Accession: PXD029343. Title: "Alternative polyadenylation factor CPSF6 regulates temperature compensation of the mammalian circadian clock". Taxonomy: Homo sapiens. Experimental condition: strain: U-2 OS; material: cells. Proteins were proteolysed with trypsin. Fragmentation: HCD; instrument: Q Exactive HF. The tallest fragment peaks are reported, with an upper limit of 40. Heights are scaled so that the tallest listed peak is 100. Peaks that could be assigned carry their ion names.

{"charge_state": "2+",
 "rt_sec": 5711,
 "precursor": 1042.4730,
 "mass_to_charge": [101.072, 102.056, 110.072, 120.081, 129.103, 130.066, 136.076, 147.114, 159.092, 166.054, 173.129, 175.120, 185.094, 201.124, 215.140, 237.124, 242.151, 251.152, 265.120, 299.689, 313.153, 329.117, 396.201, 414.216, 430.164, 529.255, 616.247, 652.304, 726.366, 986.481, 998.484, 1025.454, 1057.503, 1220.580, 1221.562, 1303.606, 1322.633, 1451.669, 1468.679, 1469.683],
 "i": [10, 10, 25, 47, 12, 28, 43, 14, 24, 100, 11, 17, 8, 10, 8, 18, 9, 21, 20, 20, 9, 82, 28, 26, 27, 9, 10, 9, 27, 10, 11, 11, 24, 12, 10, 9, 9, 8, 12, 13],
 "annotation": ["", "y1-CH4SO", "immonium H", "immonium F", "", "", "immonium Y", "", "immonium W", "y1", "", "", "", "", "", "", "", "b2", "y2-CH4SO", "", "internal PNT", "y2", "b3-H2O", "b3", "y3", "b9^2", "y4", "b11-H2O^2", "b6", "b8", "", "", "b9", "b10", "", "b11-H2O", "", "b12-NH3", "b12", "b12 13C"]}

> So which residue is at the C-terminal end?
Methionine, M.

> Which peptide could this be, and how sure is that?
HLYPNTPYAYTFWTYM[Oxidation] (0.99)

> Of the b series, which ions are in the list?
b2, b3, b6, b8, b9, b10 and b12.

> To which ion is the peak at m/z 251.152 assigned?
That peak, m/z 251.152, is b2: the first 2 residues (HL), charge 1+.

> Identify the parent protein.
DNA repair nuclease/redox regulator APEX1 (APEX1, P27695), residues 255 to 270.

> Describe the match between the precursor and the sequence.
Using the theoretical m/z of 1042.4666, one obtains an error of +6.2 ppm.